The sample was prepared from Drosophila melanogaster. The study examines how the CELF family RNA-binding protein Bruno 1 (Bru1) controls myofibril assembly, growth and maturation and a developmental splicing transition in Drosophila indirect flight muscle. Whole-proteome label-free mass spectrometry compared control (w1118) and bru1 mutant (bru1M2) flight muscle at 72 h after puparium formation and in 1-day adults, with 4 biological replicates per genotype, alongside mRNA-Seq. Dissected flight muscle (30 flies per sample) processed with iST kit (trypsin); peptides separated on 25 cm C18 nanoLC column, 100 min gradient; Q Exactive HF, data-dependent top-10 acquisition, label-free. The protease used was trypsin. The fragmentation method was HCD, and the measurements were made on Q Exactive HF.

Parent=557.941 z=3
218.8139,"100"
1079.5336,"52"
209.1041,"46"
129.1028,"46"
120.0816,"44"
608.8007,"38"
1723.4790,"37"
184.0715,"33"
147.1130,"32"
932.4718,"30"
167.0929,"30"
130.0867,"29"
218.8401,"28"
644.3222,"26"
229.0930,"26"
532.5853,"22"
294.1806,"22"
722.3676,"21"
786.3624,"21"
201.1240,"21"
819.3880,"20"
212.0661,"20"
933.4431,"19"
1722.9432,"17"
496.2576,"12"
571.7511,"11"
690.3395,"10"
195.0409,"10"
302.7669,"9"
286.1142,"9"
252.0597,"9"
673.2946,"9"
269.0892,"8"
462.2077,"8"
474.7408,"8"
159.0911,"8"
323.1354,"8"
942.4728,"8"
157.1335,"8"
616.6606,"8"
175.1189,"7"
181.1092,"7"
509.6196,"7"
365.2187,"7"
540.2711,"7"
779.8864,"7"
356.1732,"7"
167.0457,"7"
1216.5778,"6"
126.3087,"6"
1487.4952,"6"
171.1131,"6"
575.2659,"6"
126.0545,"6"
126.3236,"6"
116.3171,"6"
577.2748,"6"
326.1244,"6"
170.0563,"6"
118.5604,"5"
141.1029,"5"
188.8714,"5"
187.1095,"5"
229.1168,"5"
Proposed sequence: NNGVAHFLEH(cam)MAFK
Match probability: 90%
Formula: C75H110N22O20S
Calculated monoisotopic mass: 1670.7987 Da
Intensity explained: 45%
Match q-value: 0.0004
From protein: Mitochondrial-processing peptidase subunit beta (UQCR-C1, Q9VFF0)
Precursor neutral mass: 1670.801 Da
Residues whose order the peaks leave open: none
Identified fragments:
1079.5336 y8
129.1028 y1-H2O
120.0816 imm F
608.8007 y9++
147.1130 y1
932.4718 y7
130.0867 y1-NH3
644.3222 y10++
229.0930 b2
294.1806 y2
722.3676 y12++
819.3880 y6
212.0661 b2-NH3
496.2576 y4
690.3395 y5
286.1142 b3
269.0892 b3-NH3
365.2187 y3
540.2711 y8++
356.1732 internal AHF
1216.5778 y9
575.2659 b6-H2O